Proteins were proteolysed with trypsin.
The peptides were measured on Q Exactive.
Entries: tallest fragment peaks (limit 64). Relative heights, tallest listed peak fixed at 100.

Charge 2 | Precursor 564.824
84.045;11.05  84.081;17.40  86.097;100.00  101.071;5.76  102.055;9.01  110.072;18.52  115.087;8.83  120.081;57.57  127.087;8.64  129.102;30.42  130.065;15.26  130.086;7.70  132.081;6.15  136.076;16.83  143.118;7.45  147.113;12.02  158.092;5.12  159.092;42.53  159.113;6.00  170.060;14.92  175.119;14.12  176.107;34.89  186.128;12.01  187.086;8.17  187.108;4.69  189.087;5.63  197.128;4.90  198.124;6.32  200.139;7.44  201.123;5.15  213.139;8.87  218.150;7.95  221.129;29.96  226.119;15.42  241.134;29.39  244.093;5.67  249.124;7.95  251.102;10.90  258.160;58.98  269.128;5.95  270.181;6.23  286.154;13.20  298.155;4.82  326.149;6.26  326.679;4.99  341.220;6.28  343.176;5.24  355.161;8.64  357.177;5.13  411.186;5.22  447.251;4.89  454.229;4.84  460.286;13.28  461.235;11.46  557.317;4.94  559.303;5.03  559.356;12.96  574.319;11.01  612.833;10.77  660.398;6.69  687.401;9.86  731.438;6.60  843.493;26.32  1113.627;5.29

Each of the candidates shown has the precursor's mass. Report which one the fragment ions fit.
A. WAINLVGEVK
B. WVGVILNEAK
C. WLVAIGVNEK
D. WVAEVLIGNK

WVGVILNEAK, option B.

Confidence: 99%
Ions assigned: 84.045 imm(E-H2O) | 84.081 imm(K-NH3) | 86.097 imm(L/I) | 102.055 imm(E) | 129.102 y1-H2O+ | 130.086 y1-NH3+ | 147.113 y1+ | 159.092 imm(W) | 200.139 y2-H2O+ | 201.123 y2-NH3+ | 218.150 y2+ | 258.160 a2+ | 270.181 int GVI | 286.154 b2+ | 341.220 int ILN | 343.176 b3+ | 357.177 int LNE | 461.235 y4+ | 574.319 y5+ | 687.401 y6+ | 843.493 y8+